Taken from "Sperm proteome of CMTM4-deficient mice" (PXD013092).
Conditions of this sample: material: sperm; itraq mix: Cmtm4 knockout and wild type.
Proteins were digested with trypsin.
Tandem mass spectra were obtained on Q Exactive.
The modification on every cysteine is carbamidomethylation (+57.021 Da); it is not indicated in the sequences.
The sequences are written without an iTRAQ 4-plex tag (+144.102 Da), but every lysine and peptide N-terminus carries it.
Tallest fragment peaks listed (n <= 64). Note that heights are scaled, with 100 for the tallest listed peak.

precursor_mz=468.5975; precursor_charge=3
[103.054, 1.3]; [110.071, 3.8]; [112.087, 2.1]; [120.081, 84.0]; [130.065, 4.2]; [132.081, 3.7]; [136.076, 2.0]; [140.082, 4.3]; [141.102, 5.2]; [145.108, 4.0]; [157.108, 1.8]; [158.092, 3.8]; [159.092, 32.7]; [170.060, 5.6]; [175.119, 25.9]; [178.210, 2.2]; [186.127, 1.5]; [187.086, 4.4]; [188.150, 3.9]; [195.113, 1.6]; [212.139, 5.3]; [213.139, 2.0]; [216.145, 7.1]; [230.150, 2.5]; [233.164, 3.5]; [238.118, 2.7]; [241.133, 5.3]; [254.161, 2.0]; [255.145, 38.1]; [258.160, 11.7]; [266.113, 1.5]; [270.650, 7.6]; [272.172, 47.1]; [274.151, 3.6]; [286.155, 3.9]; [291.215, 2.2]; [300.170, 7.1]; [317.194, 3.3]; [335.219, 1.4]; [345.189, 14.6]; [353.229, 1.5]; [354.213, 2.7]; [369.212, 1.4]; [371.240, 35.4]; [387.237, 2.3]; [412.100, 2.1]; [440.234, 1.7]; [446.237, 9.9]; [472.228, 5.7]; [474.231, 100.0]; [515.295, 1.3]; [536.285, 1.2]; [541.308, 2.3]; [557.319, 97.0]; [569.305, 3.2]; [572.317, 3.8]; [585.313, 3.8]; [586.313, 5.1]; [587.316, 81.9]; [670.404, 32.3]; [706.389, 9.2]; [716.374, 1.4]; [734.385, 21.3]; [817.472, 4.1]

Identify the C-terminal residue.
Arginine (R).

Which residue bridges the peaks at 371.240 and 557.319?
Measured gap 186.079 versus residue mass 186.079: a match to tryptophan (W).

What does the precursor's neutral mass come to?
1402.771 Da, found by subtracting 1.00728 from the m/z and multiplying the difference by 3.

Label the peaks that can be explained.
175.119 = y(1), 272.172 = y(2), 371.240 = y(3), 557.319 = y(4), 670.404 = y(5), 817.472 = y(6), 216.145 = b(1), 345.189 = b(2), 474.231 = b(3), 587.316 = b(4), 734.385 = b(5), 157.108 = y(1)-18, 158.092 = y(1)-17, 254.161 = y(2)-18, 255.145 = y(2)-17, 353.229 = y(3)-18, 354.213 = y(3)-17, 270.650 = y(4)-17^2, 586.313 = y(9)-17^2, 569.305 = b(4)-18, 716.374 = b(5)-18, 188.150 = a(1), 317.194 = a(2), 446.237 = a(3), 706.389 = a(5), 258.160 = internal WV-28, 286.155 = internal WV, 300.170 = internal LW, 112.087 = R-17 immonium, 120.081 = F immonium, 159.092 = W immonium, 145.108 = intact tag

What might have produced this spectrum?
AEELFLWVPR (confidence 99%)